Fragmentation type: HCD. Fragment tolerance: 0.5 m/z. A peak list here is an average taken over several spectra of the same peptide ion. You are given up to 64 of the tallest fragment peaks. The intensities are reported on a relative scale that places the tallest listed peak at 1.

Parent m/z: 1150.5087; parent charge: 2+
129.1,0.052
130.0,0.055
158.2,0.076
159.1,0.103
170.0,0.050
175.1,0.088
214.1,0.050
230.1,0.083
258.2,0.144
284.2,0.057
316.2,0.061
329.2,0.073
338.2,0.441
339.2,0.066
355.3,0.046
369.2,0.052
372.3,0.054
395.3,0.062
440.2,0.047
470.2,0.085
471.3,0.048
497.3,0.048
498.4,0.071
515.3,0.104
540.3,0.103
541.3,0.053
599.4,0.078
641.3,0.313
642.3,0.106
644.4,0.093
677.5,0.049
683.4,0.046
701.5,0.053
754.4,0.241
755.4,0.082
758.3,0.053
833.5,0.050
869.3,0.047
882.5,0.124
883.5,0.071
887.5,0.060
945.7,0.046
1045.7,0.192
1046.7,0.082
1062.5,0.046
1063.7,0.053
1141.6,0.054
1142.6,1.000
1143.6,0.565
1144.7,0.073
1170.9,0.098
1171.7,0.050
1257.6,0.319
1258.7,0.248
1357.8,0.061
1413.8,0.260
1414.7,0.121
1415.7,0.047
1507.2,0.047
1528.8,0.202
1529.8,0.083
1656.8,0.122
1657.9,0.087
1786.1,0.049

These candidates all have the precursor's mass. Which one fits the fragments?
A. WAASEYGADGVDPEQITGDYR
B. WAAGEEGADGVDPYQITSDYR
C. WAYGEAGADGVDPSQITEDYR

WAAGEEGADGVDPYQITSDYR, candidate B.

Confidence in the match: 0.99
Fragment matches: 175.1 is y1 +R, 338.2 is y2 +Y, 540.3 is y4 +SD, 641.3 is y5 +T, 882.5 is y7 +QI, 1045.7 is y8 +Y, 1142.6 is y9 +P, 1257.6 is y10 +D, 1413.8 is y12 +GV, 1528.8 is y13 +D, 1656.8 is y15 +GA, 258.2 is b2 +WA, 329.2 is b3 +A, 515.3 is b5 +GE, 644.4 is b6 +E, 701.5 is b7 +G, 887.5 is b9 +AD, 158.2 is y1-NH3, 369.2 is b4-NH3, 497.3 is b5-H2O, 683.4 is b7-H2O, 869.3 is b9-H2O, 230.1 is a2, 754.4 is b8-H2O or y6, 642.3 is y5 isotope, 883.5 is y7 isotope, 1046.7 is y8 isotope, 1143.6 is y9 isotope, 1258.7 is y10 isotope, 1414.7 is y12 isotope, 1529.8 is y13 isotope, 1657.9 is y15 isotope